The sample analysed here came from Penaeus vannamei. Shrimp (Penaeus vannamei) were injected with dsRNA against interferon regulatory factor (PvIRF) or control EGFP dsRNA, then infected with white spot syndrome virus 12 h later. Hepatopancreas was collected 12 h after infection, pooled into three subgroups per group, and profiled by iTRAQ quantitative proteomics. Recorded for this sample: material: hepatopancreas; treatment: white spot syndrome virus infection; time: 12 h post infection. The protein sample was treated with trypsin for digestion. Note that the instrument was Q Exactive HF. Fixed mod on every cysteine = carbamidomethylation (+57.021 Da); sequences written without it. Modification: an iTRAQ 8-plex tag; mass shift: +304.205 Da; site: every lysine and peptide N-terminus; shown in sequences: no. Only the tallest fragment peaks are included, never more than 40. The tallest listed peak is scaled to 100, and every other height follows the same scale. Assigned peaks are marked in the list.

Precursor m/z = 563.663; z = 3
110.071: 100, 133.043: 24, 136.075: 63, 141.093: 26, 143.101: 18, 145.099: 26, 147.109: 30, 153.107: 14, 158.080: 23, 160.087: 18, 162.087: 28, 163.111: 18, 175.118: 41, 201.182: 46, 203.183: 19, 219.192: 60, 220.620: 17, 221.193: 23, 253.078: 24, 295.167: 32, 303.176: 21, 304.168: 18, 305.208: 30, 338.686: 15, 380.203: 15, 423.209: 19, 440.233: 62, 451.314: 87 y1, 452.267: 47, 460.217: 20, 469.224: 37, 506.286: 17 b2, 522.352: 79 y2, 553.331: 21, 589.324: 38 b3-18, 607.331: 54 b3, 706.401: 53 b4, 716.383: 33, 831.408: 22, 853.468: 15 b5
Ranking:
  SNTVFTNVAK - 99%
Modified residues: only the fixed ones | Formula: C61[13C]14H125N19[15N]2O22 | Calculated mass: 1687.9718 Da | Cleavages seen: 6 of 9 | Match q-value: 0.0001 | Cleavage: one end was not made by the enzyme